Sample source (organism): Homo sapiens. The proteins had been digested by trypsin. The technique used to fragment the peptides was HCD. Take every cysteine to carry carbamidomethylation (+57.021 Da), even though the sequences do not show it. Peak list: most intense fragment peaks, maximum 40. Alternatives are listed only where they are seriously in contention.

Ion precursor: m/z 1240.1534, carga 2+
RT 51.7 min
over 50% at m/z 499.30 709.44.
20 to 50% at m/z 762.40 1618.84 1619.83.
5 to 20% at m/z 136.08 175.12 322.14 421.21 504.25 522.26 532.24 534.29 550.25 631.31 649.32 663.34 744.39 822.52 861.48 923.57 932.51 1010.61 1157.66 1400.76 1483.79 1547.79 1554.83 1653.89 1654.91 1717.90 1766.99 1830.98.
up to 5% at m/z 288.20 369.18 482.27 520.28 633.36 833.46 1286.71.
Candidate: EVTGYVLVAM(ox)NEFSTLPLPNLR (99%)
Elemental formula: C112H179N27O34S; Calculated mass: 2478.2828 Da; Error: +3.8 ppm; Intensity explained: 92%; Bond coverage: 15 of 21
Fragment matches: 175.12 -> y(1); 288.20 -> y(2); 499.30 -> y(4); 709.44 -> y(6); 822.52 -> y(7); 923.57 -> y(8); 1010.61 -> y(9); 1157.66 -> y(10); 1286.71 -> y(11); 1400.76 -> y(12); 1547.79 -> y(13); 1618.84 -> y(14); 1717.90 -> y(15); 1830.98 -> y(16); 550.25 -> b(5); 649.32 -> b(6); 762.40 -> b(7); 861.48 -> b(8); 932.51 -> b(9); 482.27 -> y(4)-NH3; 1483.79 -> y(13)-CH4SO; 1554.83 -> y(14)-CH4SO; 1766.99 -> y(16)-CH4SO; 369.18 -> b(4)-H2O; 532.24 -> b(5)-H2O; 631.31 -> b(6)-H2O; 744.39 -> b(7)-H2O; 522.26 -> a(5); 322.14 -> int(TGY); 421.21 -> int(VTGY); 136.08 -> Imm-Y; 1619.83 -> y(14) iso1